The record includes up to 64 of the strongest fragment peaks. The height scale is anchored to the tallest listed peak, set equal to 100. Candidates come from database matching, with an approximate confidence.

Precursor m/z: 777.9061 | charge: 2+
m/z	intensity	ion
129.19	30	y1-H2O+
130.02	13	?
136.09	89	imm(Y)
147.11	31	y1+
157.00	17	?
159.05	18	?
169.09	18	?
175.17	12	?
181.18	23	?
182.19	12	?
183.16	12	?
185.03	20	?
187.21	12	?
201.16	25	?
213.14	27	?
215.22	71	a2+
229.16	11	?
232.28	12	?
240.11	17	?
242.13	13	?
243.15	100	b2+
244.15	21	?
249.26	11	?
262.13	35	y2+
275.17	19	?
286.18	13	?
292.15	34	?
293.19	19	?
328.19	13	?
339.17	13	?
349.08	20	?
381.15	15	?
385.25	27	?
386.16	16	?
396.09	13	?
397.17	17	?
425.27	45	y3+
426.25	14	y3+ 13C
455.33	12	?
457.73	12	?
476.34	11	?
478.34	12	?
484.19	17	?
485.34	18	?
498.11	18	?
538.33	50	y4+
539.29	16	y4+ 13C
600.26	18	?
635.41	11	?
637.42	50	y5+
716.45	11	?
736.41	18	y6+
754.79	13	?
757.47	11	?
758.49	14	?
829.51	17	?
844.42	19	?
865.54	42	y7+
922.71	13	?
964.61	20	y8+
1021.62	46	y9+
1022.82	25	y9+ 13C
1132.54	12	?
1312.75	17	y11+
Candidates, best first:
  IEYQGVEVVLYDK - secure
Mods: none
Elemental formula: C72H111N15O23
Precursor error: -0.1 ppm
Share of listed intensity explained: 48%
Bond coverage: 10 of 12
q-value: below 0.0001
Source protein: Methanol:N,N-dimethyl-4-nitrosoaniline oxidoreductase (MSMEI_6081, I7GAD7)
Taxon: Mycolicibacterium smegmatis
Observed mass: 1553.798 Da
Stretches of unproven order: I1-E2, Y3-Q4

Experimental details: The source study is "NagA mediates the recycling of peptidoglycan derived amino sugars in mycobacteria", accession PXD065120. The sample is from Mycolicibacterium smegmatis. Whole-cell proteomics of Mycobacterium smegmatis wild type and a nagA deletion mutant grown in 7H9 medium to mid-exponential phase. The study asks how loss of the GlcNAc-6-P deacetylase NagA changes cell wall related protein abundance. Cells grown in 7H9 to OD600 0.8, lysed by lysozyme, bead-beating and sonication; proteins run briefly on SDS-PAGE, in-gel trypsin digestion; nanoLC on Orbitrap Fusion, HCD, label-free. Conditions of this sample: material: whole cells; medium: Middlebrook 7H9; time: mid-exponential phase (OD600 0.8); genotype: wild type. Enzyme: trypsin. For these measurements the instrument was Orbitrap Fusion. MS2 resolution: low (0.5 m/z tolerance).